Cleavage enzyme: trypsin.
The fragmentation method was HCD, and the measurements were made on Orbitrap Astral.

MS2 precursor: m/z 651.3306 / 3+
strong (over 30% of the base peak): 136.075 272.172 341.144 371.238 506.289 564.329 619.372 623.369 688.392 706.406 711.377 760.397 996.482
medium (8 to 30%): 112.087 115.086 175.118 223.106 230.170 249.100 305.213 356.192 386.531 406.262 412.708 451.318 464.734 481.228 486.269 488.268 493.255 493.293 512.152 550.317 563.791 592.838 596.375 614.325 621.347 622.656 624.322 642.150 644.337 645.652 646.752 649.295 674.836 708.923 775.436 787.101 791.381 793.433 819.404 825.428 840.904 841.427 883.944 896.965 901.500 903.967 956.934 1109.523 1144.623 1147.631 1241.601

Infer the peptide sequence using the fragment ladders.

A neutral mass of 1950.970 Da follows from the precursor at m/z 651.3306 with charge 3+.

y series, read from the C-terminus, starting from water plus a proton (19.018):
y1 175.118: +156.100 = R
y2 272.172: +97.054 = P
y3 371.238: +99.066 = V
y4 486.269: +115.031 = D
y5 614.325: +128.056 = Q
y6 711.377: +97.052 = P
y7 825.428: +114.051 = N
y9 996.482: +171.054 = a gap that fits G + N (order open)
Going from the last y ion to the whole peptide (MH+): 955.50 = a gap that this step does not resolve

b ladder, starting at 1.007 for a proton, read from the N-terminus:
b? 506.289: +505.282 = a gap that fits N + S, after taking off the terminal +304.21 (order open)
b? 619.372: +113.083 = L/I
b? 706.406: +87.034 = S
b? 793.433: +87.027 = S
b? 1241.601: +448.168 = a gap that this step does not resolve

Joining the ladders at b 793.433 and y 996.482: 163.07 = Y

These singly charged ions give only part of the sequence: [505.282 Da]LSSY[171.054 Da]NPQDVPR. L = Leu or Ile.

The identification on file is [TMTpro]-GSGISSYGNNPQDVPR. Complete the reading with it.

[TMTpro]-GSG weighs 505.282, for the gap of 505.282.
GN weighs 171.064, for the gap of 171.054.
The peptide's calculated mass is 1950.972 Da.

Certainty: 0.99
Peaks accounted for:
- 112.087: imm(R-NH3)
- 136.075: imm(Y)
- 175.118: y1
- 272.172: y2
- 305.213: whole tag
- 341.144: int PQD
- 356.192: y6^2+
- 371.238: y3
- 486.269: y4
- 506.289: b3
- 614.325: y5
- 619.372: b4
- 645.652: prec-NH3^3+
- 688.392: b5-H2O
- 706.406: b5
- 711.377: y6
- 775.436: b6-H2O
- 793.433: b6
- 825.428: y7
- 996.482: y9
- 1241.601: b10